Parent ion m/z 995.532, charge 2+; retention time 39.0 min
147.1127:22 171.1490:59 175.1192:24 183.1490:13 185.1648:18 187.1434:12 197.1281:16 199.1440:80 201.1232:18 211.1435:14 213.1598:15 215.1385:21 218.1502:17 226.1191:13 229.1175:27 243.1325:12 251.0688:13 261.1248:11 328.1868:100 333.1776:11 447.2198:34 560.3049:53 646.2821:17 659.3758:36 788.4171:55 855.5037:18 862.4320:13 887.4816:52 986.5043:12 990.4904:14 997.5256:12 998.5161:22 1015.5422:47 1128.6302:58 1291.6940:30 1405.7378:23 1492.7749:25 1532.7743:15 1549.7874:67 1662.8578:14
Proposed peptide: VVEIGSNYLQVEVLNDAK
Posterior probability: 99%
Monoisotopic mass: 1989.0419 Da | Share of listed intensity explained: 84% | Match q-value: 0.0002 | Protein match: Pyruvate kinase (pdam_00016763, A0A3M6TBW5) | Measured neutral mass: 1989.049 Da
Ions assigned:
147.11: y1+
171.15: a2+
185.16: internal VL-CO
199.14: b2+
201.12: y2-NH3+
213.16: internal VL
215.14: internal EI-CO
218.15: y2+
229.12: internal VE
243.13: internal EI
328.19: b3+
333.18: y3+
447.22: y4+
560.30: y5+
659.38: y6+
788.42: y7+
862.43: b8+
887.48: y8+
997.53: y9-H2O+
998.52: y9-NH3+
1015.54: y9+
1128.63: y10+
1291.69: y11+
1405.74: y12+
1492.77: y13+
1532.77: y14-NH3+
1549.79: y14+
1662.86: y15+

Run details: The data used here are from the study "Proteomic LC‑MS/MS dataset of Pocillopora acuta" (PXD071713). Sample organism: Pocillopora acuta. Recorded for this sample: material: whole larvae (pool of 10); time: planula larva. The digest was prepared with trypsin. Instrument = Q Exactive HF; fragmentation = HCD.